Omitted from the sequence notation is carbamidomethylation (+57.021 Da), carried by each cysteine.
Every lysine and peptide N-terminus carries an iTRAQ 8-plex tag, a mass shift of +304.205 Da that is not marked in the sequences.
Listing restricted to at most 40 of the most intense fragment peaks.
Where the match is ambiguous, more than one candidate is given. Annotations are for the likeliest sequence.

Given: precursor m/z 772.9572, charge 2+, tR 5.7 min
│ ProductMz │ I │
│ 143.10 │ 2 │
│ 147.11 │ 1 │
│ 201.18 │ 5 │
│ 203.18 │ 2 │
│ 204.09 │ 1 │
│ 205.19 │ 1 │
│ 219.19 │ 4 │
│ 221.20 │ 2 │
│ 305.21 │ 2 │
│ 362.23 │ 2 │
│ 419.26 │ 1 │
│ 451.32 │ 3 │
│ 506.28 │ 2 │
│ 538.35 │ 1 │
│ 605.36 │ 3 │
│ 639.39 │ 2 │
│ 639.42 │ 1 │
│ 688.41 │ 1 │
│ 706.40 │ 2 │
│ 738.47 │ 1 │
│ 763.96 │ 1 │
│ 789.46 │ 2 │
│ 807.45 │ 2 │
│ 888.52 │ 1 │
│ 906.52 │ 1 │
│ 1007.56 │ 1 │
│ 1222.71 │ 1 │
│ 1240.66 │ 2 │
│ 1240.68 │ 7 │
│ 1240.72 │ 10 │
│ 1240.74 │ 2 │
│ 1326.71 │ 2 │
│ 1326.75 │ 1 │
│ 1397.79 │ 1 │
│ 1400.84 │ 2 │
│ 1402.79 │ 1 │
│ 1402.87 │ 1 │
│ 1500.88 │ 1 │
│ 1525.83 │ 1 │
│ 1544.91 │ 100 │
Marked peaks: 451.32 = y1 +K; 538.35 = y2 +S; 639.39 = y3 +T; 738.47 = y4 +V; 362.23 = b1 +G; 419.26 = b2 +G; 506.28 = b3 +S; 605.36 = b4 +V; 706.40 = b5 +T; 807.45 = b6 +T; 906.52 = b7 +V; 1007.56 = b8 +T; 688.41 = b5-H2O; 789.46 = b6-H2O; 888.52 = b7-H2O; 763.96 = p-H2O(2+); 1544.91 = p
Leading candidate: GGSVTTVTSK
Certainty: 0.99
Mass error: -2.1 ppm; Cleavages seen: 9 of 9; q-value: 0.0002; Precursor neutral mass: 1543.900 Da

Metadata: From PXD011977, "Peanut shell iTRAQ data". Source organism: Arachis hypogaea. Recorded for this sample: run type: fraction series; material: shell; extract: high-pH reversed-phase peptide fraction; itraq channels: mixed treatment conditions. Peptides were produced with trypsin as the protease. Mass spectrometer: TripleTOF 5600.